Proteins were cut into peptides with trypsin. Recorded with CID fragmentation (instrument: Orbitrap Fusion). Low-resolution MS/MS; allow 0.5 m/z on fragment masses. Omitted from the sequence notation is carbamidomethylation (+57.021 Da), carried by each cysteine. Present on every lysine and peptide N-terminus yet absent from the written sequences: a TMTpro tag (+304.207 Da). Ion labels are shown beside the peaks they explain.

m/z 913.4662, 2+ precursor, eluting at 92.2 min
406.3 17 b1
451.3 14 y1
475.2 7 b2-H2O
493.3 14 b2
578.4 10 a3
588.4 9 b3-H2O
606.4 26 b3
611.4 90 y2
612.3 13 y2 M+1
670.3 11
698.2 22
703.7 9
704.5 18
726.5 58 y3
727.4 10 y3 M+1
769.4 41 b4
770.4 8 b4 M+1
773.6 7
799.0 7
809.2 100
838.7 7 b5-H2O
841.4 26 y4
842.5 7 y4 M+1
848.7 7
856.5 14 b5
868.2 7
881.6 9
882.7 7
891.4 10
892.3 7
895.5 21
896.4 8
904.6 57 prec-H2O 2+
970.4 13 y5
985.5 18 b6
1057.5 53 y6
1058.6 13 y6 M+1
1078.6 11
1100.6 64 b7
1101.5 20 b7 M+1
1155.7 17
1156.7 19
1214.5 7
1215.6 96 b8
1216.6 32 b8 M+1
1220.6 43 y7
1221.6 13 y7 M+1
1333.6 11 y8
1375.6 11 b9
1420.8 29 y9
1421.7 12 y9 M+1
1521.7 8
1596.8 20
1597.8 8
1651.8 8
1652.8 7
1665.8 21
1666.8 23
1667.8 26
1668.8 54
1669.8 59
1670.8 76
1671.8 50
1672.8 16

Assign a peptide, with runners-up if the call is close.
  TSLYSEDDCK - very high, 99%

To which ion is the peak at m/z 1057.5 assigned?
The identity of the m/z 1057.5 peak is y6: the last 6 residues (SEDDCK), charge 1+.